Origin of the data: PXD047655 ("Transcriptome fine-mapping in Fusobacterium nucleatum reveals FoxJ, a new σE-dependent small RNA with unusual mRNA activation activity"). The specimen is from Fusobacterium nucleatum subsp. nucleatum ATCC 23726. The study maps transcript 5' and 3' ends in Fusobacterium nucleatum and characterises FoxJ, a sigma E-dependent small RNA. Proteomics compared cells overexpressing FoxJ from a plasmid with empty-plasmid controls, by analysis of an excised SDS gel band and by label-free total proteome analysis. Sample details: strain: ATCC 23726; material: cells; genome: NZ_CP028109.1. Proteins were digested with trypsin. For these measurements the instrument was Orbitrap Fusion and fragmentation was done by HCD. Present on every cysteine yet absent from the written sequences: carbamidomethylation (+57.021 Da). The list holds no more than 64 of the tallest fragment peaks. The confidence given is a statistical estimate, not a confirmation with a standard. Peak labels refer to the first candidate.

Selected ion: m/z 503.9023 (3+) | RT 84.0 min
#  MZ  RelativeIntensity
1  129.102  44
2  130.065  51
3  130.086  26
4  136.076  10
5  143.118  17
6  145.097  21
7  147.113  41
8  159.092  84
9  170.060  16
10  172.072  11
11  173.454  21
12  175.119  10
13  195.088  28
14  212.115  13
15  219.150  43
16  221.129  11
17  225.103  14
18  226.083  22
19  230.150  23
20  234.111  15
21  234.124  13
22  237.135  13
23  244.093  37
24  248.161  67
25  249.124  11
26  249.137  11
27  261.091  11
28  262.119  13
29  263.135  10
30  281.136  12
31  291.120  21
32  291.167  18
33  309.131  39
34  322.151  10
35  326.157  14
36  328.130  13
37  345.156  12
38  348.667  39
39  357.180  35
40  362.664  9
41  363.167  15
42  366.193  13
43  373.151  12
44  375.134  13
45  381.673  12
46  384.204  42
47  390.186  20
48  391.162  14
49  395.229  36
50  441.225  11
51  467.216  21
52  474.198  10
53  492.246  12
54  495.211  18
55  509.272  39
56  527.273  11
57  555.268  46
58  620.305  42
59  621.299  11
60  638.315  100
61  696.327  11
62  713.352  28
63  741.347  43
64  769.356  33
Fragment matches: 638.315 y5; 159.092 imm W; 248.161 y2; 555.268 b5; 129.102 y1-18; 741.347 b6; 219.150 a2; 620.305 y5-18; 384.204 b3; 147.113 y1; 509.272 y4; 309.131 int. HGN; 244.093 int. EN; 395.229 y3; 769.356 y6; 713.352 a6; 195.088 int. HG; 130.086 y1-17; 230.150 y2-18; 226.083 int. EN-18; 495.211 int. HGNW; 363.167 int. NFT; 391.162 int. ENF; 366.193 b3-18; 237.135 int. VH; 234.124 int. NF-28; 375.134 int. MEN; 262.119 int. NF; 373.151 int. ENF-18; 492.246 y4-17; 345.156 int. NFT-18; 441.225 b4; 172.072 int. GN; 261.091 int. ME; 527.273 a5; 249.124 int. FT; 221.129 int. FT-28; 362.664 b6-17^2
Proposed peptide: FVHGNWMENFTK [firm, 99%]
Modifications: none; Calculated mass: 1508.6871 Da; Precursor error: -1.3 ppm; Intensity explained: 70%; Bonds covered: 9 of 11; Protein match: Methyltransferase domain protein (HMPREF0397_0765, D5RC30); Residues: 111-122; Precursor neutral mass: 1508.685 Da